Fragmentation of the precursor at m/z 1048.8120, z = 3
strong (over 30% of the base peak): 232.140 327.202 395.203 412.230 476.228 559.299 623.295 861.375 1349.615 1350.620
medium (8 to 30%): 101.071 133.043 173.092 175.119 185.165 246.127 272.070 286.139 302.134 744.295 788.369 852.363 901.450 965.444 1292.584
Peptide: TAEC[+57.0215]ATQVALDGIQC[+57.0215]LGGNGYINDFPM[+15.9949]GR (prob. 90%)
Mods: carbamidomethylation on C4, carbamidomethylation on C15 and oxidation on M27 | Molecular formula: C131H206N38O46S3 | Mass error: +1.0 ppm | Matched intensity: 82% | Species: Rattus norvegicus | Neutral mass: 3143.414 Da
Peak labels: 101.071 = Q immonium; 133.043 = C(cam) immonium; 173.092 = b2; 175.119 = y1; 232.140 = y2; 286.139 = int(LDG); 302.134 = b3; 412.230 = y4-CH4SO; 476.228 = y4; 559.299 = y5-CH4SO; 623.295 = y5; 744.295 = b7-H2O; 788.369 = y7-CH4SO; 852.363 = y7; 861.375 = b8; 901.450 = y8-CH4SO; 965.444 = y8; 1349.615 = y13-CH4SO; 1350.620 = y13-CH4SO iso1

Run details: Derived from Rattus norvegicus. The study defines the protein composition of scent marks deposited by female rats and compares it with voided urine and clitoral gland extracts to identify the tissue origin of scent proteins. Samples come from Brown Norway and Wistar Han laboratory females and from wild-caught females, and were analysed by label-free quantitative proteomics. The protease here was trypsin.